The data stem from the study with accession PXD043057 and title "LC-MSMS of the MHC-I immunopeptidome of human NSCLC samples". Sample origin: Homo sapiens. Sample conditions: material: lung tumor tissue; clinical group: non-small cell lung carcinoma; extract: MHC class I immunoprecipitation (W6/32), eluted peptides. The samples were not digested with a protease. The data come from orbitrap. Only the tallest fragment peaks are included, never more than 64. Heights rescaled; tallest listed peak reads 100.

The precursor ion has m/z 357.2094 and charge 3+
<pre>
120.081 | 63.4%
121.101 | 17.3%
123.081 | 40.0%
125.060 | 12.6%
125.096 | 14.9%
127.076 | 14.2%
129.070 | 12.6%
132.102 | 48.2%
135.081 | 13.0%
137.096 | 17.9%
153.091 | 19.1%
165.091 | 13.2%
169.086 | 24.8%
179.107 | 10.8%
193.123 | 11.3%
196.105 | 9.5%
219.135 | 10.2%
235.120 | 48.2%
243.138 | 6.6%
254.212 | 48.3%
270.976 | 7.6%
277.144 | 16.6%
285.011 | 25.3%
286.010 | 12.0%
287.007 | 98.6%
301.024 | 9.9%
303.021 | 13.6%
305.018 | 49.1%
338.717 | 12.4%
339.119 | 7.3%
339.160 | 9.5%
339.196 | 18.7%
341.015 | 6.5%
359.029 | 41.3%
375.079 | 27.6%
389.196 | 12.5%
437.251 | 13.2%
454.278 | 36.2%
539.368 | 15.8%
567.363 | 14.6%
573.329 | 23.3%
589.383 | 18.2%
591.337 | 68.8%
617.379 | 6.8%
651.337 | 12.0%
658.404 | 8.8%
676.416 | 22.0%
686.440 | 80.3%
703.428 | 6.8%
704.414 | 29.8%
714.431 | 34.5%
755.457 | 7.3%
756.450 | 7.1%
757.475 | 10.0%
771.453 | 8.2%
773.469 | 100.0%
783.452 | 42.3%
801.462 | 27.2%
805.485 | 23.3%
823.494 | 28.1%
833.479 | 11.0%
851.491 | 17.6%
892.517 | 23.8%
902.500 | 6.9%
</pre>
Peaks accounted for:
- y1 +L, 132.102
- y2 +S, 219.135
- b2 +HP, 235.120
- b5 +SLR, 591.337
- b7 +LF, 851.491
- y5-H2O, 617.379
- b5-H2O, 573.329
- b7-H2O, 833.479
- a7, 823.494
- int PSLR, 454.278
- int PSLRL, 567.363
- int PSLRLF, 714.431
- Imm-F, 120.081
Match: HPSLRLFSL (0.90); HPSIRLFVT (0.05)
More than one sequence is compatible with the scan.
Theoretical neutral mass: 1068.6080 Da | Mass error: -1.5 ppm | Share of listed intensity explained: 27% | Bonds covered: 4 of 8 | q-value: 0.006 | Source protein: CREB-regulated transcription coactivator 3 (CRTC3, Q6UUV7) | Position in protein: 361-369